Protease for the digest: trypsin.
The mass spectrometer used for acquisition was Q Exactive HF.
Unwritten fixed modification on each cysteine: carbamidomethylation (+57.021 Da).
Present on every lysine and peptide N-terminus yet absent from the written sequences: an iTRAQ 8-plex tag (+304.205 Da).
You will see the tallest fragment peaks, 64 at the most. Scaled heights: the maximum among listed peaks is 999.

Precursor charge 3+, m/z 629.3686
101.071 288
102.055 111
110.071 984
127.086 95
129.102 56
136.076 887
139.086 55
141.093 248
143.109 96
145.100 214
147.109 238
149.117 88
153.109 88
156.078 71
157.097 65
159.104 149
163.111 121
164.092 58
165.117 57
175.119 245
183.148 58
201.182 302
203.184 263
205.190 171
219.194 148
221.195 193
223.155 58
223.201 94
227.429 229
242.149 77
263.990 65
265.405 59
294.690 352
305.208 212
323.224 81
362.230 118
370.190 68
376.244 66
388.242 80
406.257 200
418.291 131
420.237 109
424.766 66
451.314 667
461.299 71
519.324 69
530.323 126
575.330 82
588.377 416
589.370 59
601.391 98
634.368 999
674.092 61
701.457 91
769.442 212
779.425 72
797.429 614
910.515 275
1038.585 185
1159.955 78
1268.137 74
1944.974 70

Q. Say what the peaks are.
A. 451.314 is y(1) +K; 588.377 is y(2) +H; 294.690 is y(2)++; 701.457 is y(3) +L; 424.766 is y(4)++ +F; 406.257 is b(1) +T; 634.368 is b(3) +ID; 797.429 is b(4) +Y; 910.515 is b(5) +I; 779.425 is b(4)-H2O; 242.149 is int. IQ; 101.071 is immonium Q; 110.071 is immonium H; 136.076 is immonium Y; 305.208 is intact tag

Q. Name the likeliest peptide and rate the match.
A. TIDYIQFLHK
Confidence in the match: 99%
Lower-ranked matches: none